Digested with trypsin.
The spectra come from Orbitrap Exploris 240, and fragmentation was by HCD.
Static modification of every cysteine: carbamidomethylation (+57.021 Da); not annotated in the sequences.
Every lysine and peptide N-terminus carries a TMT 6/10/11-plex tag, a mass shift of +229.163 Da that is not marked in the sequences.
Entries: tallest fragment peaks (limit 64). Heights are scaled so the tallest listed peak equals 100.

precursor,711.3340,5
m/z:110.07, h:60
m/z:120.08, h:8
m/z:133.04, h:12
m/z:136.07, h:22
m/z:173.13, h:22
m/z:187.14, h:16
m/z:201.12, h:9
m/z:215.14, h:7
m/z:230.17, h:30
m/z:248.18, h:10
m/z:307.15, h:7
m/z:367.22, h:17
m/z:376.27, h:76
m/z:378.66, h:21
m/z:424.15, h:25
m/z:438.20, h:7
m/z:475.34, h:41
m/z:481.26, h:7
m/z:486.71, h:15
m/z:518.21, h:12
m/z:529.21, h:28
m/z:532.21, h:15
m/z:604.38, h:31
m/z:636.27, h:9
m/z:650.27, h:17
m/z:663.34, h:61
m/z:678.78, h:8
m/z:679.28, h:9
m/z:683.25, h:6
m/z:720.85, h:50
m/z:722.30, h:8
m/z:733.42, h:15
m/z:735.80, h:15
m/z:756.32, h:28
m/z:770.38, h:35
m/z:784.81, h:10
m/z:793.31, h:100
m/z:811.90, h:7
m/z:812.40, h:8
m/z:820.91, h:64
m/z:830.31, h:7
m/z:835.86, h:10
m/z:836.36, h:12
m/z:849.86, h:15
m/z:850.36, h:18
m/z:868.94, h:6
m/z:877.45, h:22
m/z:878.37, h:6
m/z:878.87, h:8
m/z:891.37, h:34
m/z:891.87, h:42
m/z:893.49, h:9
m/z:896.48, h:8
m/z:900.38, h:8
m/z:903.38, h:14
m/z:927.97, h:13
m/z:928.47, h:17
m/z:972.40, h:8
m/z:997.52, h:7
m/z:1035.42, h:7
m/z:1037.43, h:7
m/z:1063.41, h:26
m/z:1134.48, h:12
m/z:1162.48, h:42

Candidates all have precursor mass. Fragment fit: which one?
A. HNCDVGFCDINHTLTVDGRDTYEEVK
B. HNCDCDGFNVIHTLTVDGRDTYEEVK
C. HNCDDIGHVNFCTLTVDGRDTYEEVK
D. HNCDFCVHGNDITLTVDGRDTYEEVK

The answer is D.

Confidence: 0.99
Annotation: {"imm. H": 110.07, "imm. F": 120.08, "imm. C(cam)": 133.04, "imm. Y": 136.07, "TV-CO internal": 173.13, "IT-CO internal": 187.14, "TV internal": 201.12, "IT internal": 215.14, "intact tag": 230.17, "b1": 367.22, "y1": 376.27, "b4^2": 378.66, "HGND internal": 424.15, "y2": 475.34, "b2": 481.26, "b11^3": 529.21, "b6^2": 532.21, "y3": 604.38, "b8^2": 650.27, "y9^2": 663.34, "b9^2": 678.78, "b9^2 M+1": 679.28, "y10^2": 720.85, "y4": 733.42, "b10^2": 735.80, "b4": 756.32, "y11^2": 770.38, "b11-NH3^2": 784.81, "b11^2": 793.31, "y12-H2O^2": 811.90, "y12-NH3^2": 812.40, "y12^2": 820.91, "b12^2": 849.86, "b12^2 M+1": 850.36, "y13^2": 877.45, "b13-H2O^2": 891.37, "b13-H2O^2 M+1": 891.87, "y5": 896.48, "b13^2": 900.38, "b5": 903.38, "y14^2": 927.97, "y14^2 M+1": 928.47, "y6": 997.52, "a6": 1035.42, "b6": 1063.41, "b18-NH3^2": 1134.48, "b7": 1162.48}